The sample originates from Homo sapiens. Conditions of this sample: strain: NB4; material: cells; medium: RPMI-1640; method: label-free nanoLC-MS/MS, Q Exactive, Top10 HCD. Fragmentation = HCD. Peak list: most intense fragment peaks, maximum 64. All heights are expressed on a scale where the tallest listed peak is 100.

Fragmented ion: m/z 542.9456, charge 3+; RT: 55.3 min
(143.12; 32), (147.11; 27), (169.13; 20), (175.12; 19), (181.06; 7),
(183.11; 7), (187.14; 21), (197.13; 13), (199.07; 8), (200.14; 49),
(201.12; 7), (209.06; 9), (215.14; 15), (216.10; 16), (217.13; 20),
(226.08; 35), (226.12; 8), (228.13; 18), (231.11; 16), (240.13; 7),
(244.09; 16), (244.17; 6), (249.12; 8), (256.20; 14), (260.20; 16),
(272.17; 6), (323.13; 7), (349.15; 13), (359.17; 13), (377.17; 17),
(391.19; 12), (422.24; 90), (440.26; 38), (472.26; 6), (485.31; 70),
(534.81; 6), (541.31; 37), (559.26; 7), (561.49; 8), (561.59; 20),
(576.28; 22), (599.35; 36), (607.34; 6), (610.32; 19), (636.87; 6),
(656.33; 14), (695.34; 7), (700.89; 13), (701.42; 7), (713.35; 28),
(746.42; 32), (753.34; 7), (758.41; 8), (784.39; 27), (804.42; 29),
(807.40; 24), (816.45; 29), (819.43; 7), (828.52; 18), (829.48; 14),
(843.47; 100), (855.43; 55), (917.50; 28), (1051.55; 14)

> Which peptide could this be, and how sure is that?
1. NLYGQPVAAGDTPAPR: high, 99%

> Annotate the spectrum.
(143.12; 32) [n/a], (147.11; 27) [n/a], (169.13; 20) [n/a], (175.12; 19) [y1], (181.06; 7) [n/a],
(183.11; 7) [n/a], (187.14; 21) [n/a], (197.13; 13) [n/a], (199.07; 8) [n/a], (200.14; 49) [a2],
(201.12; 7) [n/a], (209.06; 9) [n/a], (215.14; 15) [n/a], (216.10; 16) [n/a], (217.13; 20) [n/a],
(226.08; 35) [n/a], (226.12; 8) [n/a], (228.13; 18) [b2], (231.11; 16) [n/a], (240.13; 7) [n/a],
(244.09; 16) [int(AGD)], (244.17; 6) [n/a], (249.12; 8) [n/a], (256.20; 14) [n/a], (260.20; 16) [n/a],
(272.17; 6) [y2], (323.13; 7) [n/a], (349.15; 13) [int(YGQ)], (359.17; 13) [n/a], (377.17; 17) [n/a],
(391.19; 12) [b3], (422.24; 90) [n/a], (440.26; 38) [y4], (472.26; 6) [n/a], (485.31; 70) [n/a],
(534.81; 6) [n/a], (541.31; 37) [y5], (559.26; 7) [b5-NH3], (561.49; 8) [n/a], (561.59; 20) [n/a],
(576.28; 22) [b5], (599.35; 36) [n/a], (607.34; 6) [n/a], (610.32; 19) [n/a], (636.87; 6) [n/a],
(656.33; 14) [y6], (695.34; 7) [y7-H2O], (700.89; 13) [n/a], (701.42; 7) [n/a], (713.35; 28) [y7],
(746.42; 32) [n/a], (753.34; 7) [n/a], (758.41; 8) [n/a], (784.39; 27) [y8], (804.42; 29) [n/a],
(807.40; 24) [n/a], (816.45; 29) [n/a], (819.43; 7) [n/a], (828.52; 18) [n/a], (829.48; 14) [n/a],
(843.47; 100) [n/a], (855.43; 55) [y9], (917.50; 28) [n/a], (1051.55; 14) [y11]